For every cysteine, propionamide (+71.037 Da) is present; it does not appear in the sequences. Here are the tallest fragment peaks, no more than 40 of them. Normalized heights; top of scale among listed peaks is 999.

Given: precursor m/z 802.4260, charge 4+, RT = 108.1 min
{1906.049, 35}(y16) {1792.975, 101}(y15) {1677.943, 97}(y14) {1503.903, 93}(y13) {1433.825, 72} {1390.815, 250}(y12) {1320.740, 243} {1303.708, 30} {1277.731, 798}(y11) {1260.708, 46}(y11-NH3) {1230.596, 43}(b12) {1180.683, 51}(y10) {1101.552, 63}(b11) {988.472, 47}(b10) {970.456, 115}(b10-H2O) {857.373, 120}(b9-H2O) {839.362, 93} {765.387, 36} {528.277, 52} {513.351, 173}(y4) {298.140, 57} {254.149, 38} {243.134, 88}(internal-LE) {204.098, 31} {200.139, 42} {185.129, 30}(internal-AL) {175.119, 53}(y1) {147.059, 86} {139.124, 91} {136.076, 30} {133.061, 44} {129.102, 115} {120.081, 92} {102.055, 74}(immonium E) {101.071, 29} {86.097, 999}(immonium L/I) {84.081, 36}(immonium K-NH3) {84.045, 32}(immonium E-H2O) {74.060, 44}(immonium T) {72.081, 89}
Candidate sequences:
  (carb)-KDGNASGTTLLEALDCILPPTRPTDKPLR - doubtful, 25%

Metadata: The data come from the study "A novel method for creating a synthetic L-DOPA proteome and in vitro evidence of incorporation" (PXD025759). The material is from Homo sapiens. Sample conditions: strain: SH-SY5Y; material: cell lysate tryptic digest (pooled, untreated cells); treatment: none (unconverted control digest); dose: none. Digestion: trypsin. MS/MS acquired on Q Exactive.